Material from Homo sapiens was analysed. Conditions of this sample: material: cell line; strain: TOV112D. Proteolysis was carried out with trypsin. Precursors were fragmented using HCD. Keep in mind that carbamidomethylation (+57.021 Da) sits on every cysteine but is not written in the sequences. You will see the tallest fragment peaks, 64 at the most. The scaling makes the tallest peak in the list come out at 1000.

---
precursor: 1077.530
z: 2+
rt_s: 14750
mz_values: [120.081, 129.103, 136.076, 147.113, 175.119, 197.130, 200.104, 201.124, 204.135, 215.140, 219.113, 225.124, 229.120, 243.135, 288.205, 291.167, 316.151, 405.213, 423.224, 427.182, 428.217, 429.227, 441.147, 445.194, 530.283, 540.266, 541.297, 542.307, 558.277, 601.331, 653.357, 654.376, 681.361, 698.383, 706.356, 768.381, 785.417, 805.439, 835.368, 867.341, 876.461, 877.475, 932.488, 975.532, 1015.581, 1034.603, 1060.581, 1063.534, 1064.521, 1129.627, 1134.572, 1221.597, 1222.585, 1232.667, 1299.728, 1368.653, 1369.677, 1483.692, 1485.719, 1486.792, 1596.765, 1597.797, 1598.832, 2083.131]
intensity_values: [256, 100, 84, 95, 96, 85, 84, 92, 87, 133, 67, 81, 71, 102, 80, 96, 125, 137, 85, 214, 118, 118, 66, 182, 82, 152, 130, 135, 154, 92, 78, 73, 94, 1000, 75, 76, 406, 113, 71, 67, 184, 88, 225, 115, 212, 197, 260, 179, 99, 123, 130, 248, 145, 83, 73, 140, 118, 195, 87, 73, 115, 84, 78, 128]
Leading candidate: ELSDLLDFSAMFSPPVNSGK
P(correct): 0.99
Modified residues: none
Calculated mass: 2153.0351 Da
Backbone bonds with an ion: 16 of 19
Protein match: Transcription factor 12 (TCF12, Q99081)
Protein's organism: Homo sapiens
Measured neutral mass: 2153.045 Da
Peak identities: y_1 +K = 147.113, y_2 +G = 204.135, y_3 +S = 291.167, y_4 +N = 405.213, y_6 +PV = 601.331, y_7 +P = 698.383, y_8 +S = 785.417, y_9 +F = 932.488, y_10 +M = 1063.534, y_11 +A = 1134.572, y_12 +S = 1221.597, y_13 +F = 1368.653, y_14 +D = 1483.692, y_15 +L = 1596.765, b_2 +EL = 243.135, b_4 +SD = 445.194, b_5 +L = 558.277, y_1-18 = 129.103, y_7-17 = 681.361, b_2-18 = 225.124, b_4-18 = 427.182, b_5-18 = 540.266, b_6-18 = 653.357, b_7-18 = 768.381, a_2 = 215.140, a_5 = 530.283, int(PV) = 197.130, int(LS) = 201.124, int(DL) = 229.120, int(LSD) = 316.151, immonium F = 120.081